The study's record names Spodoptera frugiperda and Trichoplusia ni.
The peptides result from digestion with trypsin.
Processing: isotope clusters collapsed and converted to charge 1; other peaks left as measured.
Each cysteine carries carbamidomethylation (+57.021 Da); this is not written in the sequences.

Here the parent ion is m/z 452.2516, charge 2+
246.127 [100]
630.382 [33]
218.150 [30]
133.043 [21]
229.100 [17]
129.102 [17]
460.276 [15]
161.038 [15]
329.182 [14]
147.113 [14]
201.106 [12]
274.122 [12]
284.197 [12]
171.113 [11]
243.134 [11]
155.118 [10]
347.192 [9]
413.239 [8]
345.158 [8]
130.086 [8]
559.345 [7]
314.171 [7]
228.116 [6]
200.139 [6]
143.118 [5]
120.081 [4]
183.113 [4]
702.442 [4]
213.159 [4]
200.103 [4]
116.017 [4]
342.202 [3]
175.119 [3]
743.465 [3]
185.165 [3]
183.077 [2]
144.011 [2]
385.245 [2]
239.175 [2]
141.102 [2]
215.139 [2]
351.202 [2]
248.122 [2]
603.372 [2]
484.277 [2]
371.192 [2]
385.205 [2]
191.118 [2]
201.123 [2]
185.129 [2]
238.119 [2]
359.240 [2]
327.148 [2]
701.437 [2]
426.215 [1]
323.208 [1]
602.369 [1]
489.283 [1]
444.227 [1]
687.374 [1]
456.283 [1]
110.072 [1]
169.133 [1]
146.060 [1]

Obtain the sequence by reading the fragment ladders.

The precursor m/z of 452.2516 at charge 2+ translates to a neutral mass of 902.489 Da.

y series | from C-terminus | start H2O + H+ (19.018):
y1 147.113: +128.095 = K
y2 218.150: +71.037 = A
y3 347.192: +129.042 = E
y4 460.276: +113.084 = L/I
y5 559.345: +99.069 = V
y6 630.382: +71.037 = A
y7 743.465: +113.083 = L/I
MH+ exceeds the last y ion by 160.03, corresponding to C(+57.02)

b ions: N-terminus first, starting mass one proton (1.007):
b2 274.122: +273.115 = perhaps C(+57.02) + L/I, or S + W (order unknown)
b3 345.158: +71.036 = A
b4 444.227: +99.069 = V

Record: peptide CIAVLEAK, matched; mass 902.490 Da, calculated. The masses do not tell L from I, so that choice is not read from the ladders.

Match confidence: 99%
Peaks accounted for:
| m/z | ion |
|---|---|
| 129.102 | y1-H2O |
| 130.086 | y1-NH3 |
| 133.043 | a1 |
| 143.118 | int. AV-CO |
| 147.113 | y1 |
| 171.113 | int. AV |
| 185.129 | int. IA |
| 185.165 | int. VL-CO |
| 200.139 | y2-H2O |
| 201.123 | y2-NH3 |
| 213.159 | int. VL |
| 215.139 | int. LE-CO |
| 218.150 | y2 |
| 243.134 | int. LE |
| 246.127 | a2 |
| 274.122 | b2 |
| 284.197 | int. IAV |
| 314.171 | int. LEA |
| 327.148 | b3-H2O |
| 329.182 | y3-H2O |
| 342.202 | int. VLE |
| 345.158 | b3 |
| 347.192 | y3 |
| 413.239 | int. AVLE |
| 426.215 | b4-H2O |
| 444.227 | b4 |
| 460.276 | y4 |
| 559.345 | y5 |
| 630.382 | y6 |
| 743.465 | y7 |